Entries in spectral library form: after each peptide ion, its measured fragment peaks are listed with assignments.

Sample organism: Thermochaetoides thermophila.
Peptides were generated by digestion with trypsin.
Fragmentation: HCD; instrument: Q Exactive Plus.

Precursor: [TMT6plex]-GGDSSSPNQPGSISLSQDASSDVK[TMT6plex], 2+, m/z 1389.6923
173.466 : 100
175.119 : 13
230.113 : 28
230.170 : 96 = cleaved tag
376.275 : 87 = y1
392.222 : 13
459.241 : 77 = b3
475.344 : 75 = y2
483.258 : 20
546.273 : 23 = b4
590.373 : 18 = y3
605.308 : 15 = a5
633.304 : 39 = b5
669.820 : 20
670.322 : 21
670.823 : 21
677.404 : 21 = y4
692.342 : 31 = a6
720.336 : 66 = b6
764.433 : 23 = y5
835.473 : 51 = y6
931.432 : 34 = b8
948.457 : 26
950.506 : 14 = y7
1014.254 : 16
1031.496 : 35 = a9
1038.855 : 16
1059.492 : 90 = b9
1126.552 : 14
1141.599 : 20
1160.620 : 15
1165.593 : 36 = y9
1186.367 : 13
1272.701 : 15
1300.600 : 17 = b12
1339.637 : 13
1365.702 : 35 = y11
1380.677 : 18 = precursor-H2O++
1719.905 : 15 = y15
1933.041 : 15
Match confidence: 0.99

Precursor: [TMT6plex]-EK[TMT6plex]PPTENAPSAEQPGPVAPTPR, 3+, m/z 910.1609
173.462 : 9
173.472 : 15
230.170 : 20 = cleaved tag
358.740 : 7 = b2++
470.272 : 18 = y4
506.315 : 11 = b5++
513.232 : 10 = int. PTENA
541.310 : 12 = y5
556.841 : 7
565.321 : 7
570.838 : 20 = b6++
613.861 : 16
627.859 : 77 = b7++
649.380 : 29
663.378 : 55 = b8++
716.472 : 25 = b2
737.431 : 11 = y7
746.413 : 7 = b10-H2O++
755.420 : 15 = b10++
782.434 : 10
790.938 : 12 = b11++
794.452 : 16 = y8
847.477 : 7
855.460 : 27 = b12++
863.971 : 9
891.506 : 100 = y9
904.488 : 12 = precursor-NH3+++
919.490 : 15 = b13++
1002.543 : 7 = y10-NH3
1007.006 : 7 = y20++
1019.566 : 17 = y10
1148.611 : 15 = y11
1219.645 : 8 = y12
1254.714 : 13 = b7
1287.180 : 9
1287.680 : 17
1297.753 : 7 = a8
1306.676 : 12 = y13
1325.747 : 18 = b8
1403.728 : 34 = y14
Match confidence: 0.98